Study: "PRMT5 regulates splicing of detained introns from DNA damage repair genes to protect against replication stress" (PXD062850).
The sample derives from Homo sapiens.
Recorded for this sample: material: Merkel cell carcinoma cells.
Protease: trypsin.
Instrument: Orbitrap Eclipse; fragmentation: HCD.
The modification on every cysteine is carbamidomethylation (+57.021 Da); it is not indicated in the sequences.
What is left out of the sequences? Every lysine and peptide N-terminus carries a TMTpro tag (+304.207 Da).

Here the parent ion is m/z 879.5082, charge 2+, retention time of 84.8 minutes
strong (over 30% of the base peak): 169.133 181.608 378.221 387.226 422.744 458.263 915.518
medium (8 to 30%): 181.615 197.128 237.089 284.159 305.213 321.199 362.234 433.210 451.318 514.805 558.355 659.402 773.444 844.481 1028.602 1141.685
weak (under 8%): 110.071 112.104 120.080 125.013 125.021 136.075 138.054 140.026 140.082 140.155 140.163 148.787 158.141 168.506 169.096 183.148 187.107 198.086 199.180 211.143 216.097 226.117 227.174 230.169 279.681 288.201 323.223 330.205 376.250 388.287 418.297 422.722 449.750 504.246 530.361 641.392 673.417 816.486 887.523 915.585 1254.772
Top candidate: GPVTNAAILLAPVSM
How sure: firm, 99%
Elemental formula: C73[13C]7H137N17[15N]2O22S; Precursor mass error: -3.6 ppm; Share of listed intensity explained: 32%; Backbone bonds with an ion: 11 of 14; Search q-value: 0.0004; Specificity: one end was not made by the enzyme
Peak identities:
- 237.089: y2
- 433.210: y4
- 504.246: y5
- 362.234: b1
- 558.355: b3
- 659.402: b4
- 773.444: b5
- 844.481: b6
- 915.518: b7
- 1028.602: b8
- 1141.685: b9
- 1254.772: b10
- 641.392: b4-H2O
- 530.361: a3
- 816.486: a6
- 887.523: a7
- 284.159: internal PVS
- 305.213: intact tag